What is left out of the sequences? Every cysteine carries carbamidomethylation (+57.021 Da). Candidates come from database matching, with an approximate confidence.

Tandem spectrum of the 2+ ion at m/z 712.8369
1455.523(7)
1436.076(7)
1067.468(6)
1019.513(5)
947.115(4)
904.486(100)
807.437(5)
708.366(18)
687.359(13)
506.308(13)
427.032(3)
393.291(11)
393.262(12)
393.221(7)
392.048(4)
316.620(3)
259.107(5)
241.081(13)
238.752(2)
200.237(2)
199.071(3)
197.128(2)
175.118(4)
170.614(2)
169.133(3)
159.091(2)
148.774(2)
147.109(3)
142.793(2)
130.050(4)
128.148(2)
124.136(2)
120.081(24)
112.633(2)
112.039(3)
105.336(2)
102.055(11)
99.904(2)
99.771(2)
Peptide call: (ac)-SEFDPVSDFLAR
ID confidence: very high
Runners-up: none
Calculated mass: 1423.6620 Da | Precursor mass error: -1.9 ppm | Explained intensity: 64% | From protein: Clathrin light chain (G4VKR5) | Measured neutral mass: 1423.659 Da | Stretches of unproven order: E2-F3, S7-D8, F9-A11
Labelled peaks: 904.486 [y8]; 120.081 [immonium F]; 708.366 [y6]; 241.081 [b2-H2O]; 506.308 [y4]; 102.055 [a1]; 1019.513 [y9]; 807.437 [y7]; 130.050 [b1]; 175.118 [y1]; 169.133 [int(PV-CO)]; 197.128 [int(PV)]

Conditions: Origin (species): Schistosoma mansoni. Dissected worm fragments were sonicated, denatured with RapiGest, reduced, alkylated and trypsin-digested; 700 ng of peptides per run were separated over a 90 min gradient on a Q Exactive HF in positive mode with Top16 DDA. Proteins were digested with trypsin. Spectra from Q Exactive HF.